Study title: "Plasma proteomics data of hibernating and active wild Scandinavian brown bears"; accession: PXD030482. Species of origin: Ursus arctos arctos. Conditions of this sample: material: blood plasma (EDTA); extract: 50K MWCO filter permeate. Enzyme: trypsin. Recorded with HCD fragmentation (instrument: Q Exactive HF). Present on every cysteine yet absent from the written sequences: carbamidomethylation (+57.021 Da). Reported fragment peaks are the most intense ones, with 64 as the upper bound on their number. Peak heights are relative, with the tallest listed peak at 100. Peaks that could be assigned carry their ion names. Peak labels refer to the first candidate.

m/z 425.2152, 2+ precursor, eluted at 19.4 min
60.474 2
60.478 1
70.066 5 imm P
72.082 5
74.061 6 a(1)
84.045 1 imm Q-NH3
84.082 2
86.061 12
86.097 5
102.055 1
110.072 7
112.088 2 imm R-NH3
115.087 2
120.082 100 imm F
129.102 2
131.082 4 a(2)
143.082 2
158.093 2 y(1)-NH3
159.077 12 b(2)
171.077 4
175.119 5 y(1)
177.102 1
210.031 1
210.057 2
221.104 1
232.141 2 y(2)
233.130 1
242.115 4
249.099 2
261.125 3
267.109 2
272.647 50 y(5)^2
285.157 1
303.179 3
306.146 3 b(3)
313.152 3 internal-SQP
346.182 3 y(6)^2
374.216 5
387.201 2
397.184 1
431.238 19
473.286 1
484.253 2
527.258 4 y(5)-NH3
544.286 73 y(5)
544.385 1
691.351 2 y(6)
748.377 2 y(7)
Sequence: TGFSQPGR [0.95]
PTMs: none
Chemical formula: C36H56N12O12
Calculated monoisotopic mass: 848.4141 Da
Backbone bonds with an ion: 5 of 7
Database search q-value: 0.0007
Residues whose order the peaks leave open: S4-P6